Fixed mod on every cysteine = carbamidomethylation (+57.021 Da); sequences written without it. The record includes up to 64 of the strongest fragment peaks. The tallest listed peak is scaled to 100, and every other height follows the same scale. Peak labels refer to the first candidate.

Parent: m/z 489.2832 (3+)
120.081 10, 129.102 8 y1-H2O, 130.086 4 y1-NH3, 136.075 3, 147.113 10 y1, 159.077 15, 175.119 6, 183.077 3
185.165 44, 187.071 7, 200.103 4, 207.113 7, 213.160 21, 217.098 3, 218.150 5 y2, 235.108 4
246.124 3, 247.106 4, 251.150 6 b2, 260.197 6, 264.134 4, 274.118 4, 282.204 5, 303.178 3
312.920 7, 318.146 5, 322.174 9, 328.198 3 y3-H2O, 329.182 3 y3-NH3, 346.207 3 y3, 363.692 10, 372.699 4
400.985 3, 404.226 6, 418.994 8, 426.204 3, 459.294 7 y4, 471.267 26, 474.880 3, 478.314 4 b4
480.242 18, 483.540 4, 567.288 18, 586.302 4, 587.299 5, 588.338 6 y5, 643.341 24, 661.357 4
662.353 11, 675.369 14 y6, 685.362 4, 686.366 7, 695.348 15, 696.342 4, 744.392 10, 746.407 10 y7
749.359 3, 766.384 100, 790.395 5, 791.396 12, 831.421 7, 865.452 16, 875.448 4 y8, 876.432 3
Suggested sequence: LHKVIEASEIQAK (prob. 90%)
Calculated monoisotopic mass: 1464.8300 Da
Precursor mass error: -1.5 ppm
Matched intensity: 14%
Bond coverage: 10 of 12
Precursor neutral mass: 1464.828 Da
Probable second peptide in the scan: IVAQYTQR, 2+, precursor 489.77. Ions: y1 175.119, b2 213.160, y2 303.178, y3 404.226, y4 567.288, y5 695.348, y6 766.384, y7 865.452

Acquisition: Sample source (organism): Mus musculus. Digestion was done with trypsin. The measurements used Orbitrap Fusion Lumos as the mass spectrometer and HCD for fragmentation.